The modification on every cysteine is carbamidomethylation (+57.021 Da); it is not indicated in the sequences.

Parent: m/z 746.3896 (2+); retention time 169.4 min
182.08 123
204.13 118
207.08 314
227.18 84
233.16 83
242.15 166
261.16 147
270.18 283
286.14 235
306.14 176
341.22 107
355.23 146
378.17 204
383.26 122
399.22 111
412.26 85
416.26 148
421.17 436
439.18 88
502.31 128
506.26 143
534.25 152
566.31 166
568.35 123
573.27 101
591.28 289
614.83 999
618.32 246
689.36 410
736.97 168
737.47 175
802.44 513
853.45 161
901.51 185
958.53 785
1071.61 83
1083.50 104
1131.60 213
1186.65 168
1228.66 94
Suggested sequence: [+43.0058]-YVDIGVLASDLQR - 99%
Modified residues: carbamylation on the N-terminus
Formula: C65H106N18O22
Monoisotopic mass: 1490.7729 Da
Share of listed intensity explained: 59%
Bond coverage: 9 of 12
Species: Homo sapiens
Observed mass: 1490.765 Da
Peak assignments:
b1 207.08
int(LQ) 242.15
int(IGV) 270.18
int(DIG) 286.14
b2 306.14
int(GVLA) 341.22
int(IGVL) 383.26
y3 416.26
b3 421.17
a4 506.26
b4 534.25
b5-H2O 573.27
b5 591.28
y5 618.32
y6 689.36
y7 802.44
y8 901.51
y9 958.53
y10 1071.61
y11 1186.65

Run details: The sample was sourced from Homo sapiens. The sample: run type: fraction series; material: cell lysate tryptic digest; method: 2D SCX-RP UHPLC-MS/MS, long gradients; fraction: SCX flow-through. The proteins had been digested by trypsin. Spectra were acquired by HCD fragmentation.